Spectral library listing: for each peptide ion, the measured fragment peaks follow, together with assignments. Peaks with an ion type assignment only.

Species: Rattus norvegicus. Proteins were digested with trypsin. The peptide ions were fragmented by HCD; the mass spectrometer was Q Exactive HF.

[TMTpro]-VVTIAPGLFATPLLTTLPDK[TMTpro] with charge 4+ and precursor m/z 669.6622
120.081 = 24 Imm-F
141.102 = 7 internal AP-CO
155.082 = 26 internal PG
169.097 = 10 internal AP
183.149 = 23 internal PL-CO
211.144 = 26 internal PL
226.119 = 7 internal APG
268.166 = 26 internal PGL
294.181 = 7 internal TPL-H2O
305.214 = 17 tag ion
312.192 = 5 internal TPL
324.228 = 12 internal PLL
332.204 = 21 y3 2+
376.288 = 10 a1
404.283 = 36 b1
415.234 = 9 internal PGLF
425.276 = 4 internal TPLL
451.320 = 61 y1
486.271 = 8 internal PGLFA
503.352 = 33 b2
566.347 = 30 y2
586.389 = 45 b3-H2O
587.319 = 11 internal PGLFAT
604.399 = 79 b3
663.400 = 100 y3
689.488 = 8 a4
699.473 = 17 b4-H2O
717.484 = 41 b4
776.484 = 5 y4
788.521 = 66 b5
942.596 = 10 b7
Match confidence: firm, 99%

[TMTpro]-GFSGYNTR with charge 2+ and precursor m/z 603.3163
120.081 = 24 Imm-F
136.076 = 69 Imm-Y
158.093 = 35 y1-NH3
175.119 = 100 y1
259.140 = 23 y2-NH3
274.119 = 9 internal FSG-H2O
276.167 = 26 y2
292.130 = 9 internal FSG
305.215 = 20 tag ion
308.125 = 5 internal SGY
335.135 = 6 internal GYN
362.236 = 20 b1
373.183 = 31 y3-NH3
390.210 = 10 y3
481.310 = 8 a2
509.304 = 15 b2
596.337 = 13 b3
610.295 = 17 y5
635.348 = 8 b4-H2O
653.358 = 46 b4
697.326 = 14 y6
788.427 = 16 a5
816.421 = 15 b5
844.397 = 8 y7
930.464 = 9 b6
Match confidence: firm, 99%

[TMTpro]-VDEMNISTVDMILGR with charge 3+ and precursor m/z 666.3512
158.093 = 10 y1-NH3
171.076 = 6 internal ST-H2O
173.129 = 8 internal IS-CO
175.119 = 25 y1
183.113 = 5 internal IS-H2O
189.087 = 5 internal ST
201.123 = 8 internal IS
215.114 = 9 y2-NH3
217.137 = 5 internal MI-CO
219.080 = 5 internal DM-CO
232.140 = 14 y2
245.132 = 5 internal MI
246.091 = 6 internal MN
247.075 = 10 internal DM
305.214 = 16 tag ion
316.150 = 10 internal TVD
328.198 = 10 y3-NH3
345.224 = 15 y3
346.143 = 5 internal VDM
360.158 = 8 internal DMI
376.288 = 8 a1
403.182 = 7 internal STVD
404.283 = 26 b1
458.308 = 12 y4
519.310 = 49 b2
589.349 = 56 y5
620.358 = 17 a3
648.352 = 100 b3
704.375 = 35 y6
751.397 = 8 a4
779.393 = 39 b4
803.444 = 15 y7
865.441 = 9 a5
893.436 = 55 b5
904.492 = 18 y8
991.524 = 36 y9
Match confidence: firm, 99%

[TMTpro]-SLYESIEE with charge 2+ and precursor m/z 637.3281
136.076 = 70 Imm-Y
148.060 = 22 y1
173.128 = 21 internal SI-CO
201.123 = 8 internal SI
215.139 = 6 internal IE-CO
243.134 = 6 internal IE
259.092 = 61 y2-H2O
277.103 = 4 y2
293.113 = 5 internal YE
305.214 = 14 tag ion
364.251 = 6 a1
392.246 = 52 b1
477.335 = 15 a2
487.320 = 16 b2-H2O
505.330 = 100 b2
640.399 = 18 a3
668.394 = 66 b3
769.441 = 10 a4
797.436 = 53 b4
856.473 = 11 a5
866.458 = 52 b5-H2O
884.468 = 30 b5
Match confidence: firm, 99%

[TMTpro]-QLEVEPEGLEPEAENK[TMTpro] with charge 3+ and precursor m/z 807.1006
143.118 = 13 internal GL-CO
171.113 = 8 internal GL
183.077 = 4 internal EA-H2O
187.071 = 11 internal EG
199.108 = 53 internal EP-CO
201.087 = 8 internal EA
209.092 = 14 internal EP-H2O
227.103 = 79 internal EP
229.118 = 4 internal EV
243.134 = 6 internal LE
284.124 = 65 internal PEG
298.140 = 20 internal PEA
305.214 = 41 tag ion
397.208 = 9 internal PEGL
405.277 = 8 a1
427.182 = 6 internal EPEA
433.273 = 57 b1
451.320 = 54 y1
496.272 = 9 y6 2+
518.362 = 6 a2
526.251 = 12 internal PEGLE
546.357 = 32 b2
548.336 = 7 y2-NH3
565.363 = 49 y2
647.405 = 10 a3
675.400 = 98 b3
694.407 = 22 y3
746.473 = 9 a4
765.443 = 32 y4
774.468 = 51 b4
875.516 = 10 a5
876.473 = 4 y5-H2O
885.501 = 6 b5-H2O
894.485 = 9 y5
903.510 = 100 b5
991.538 = 35 y6
1186.627 = 8 b8
Match confidence: firm, 99%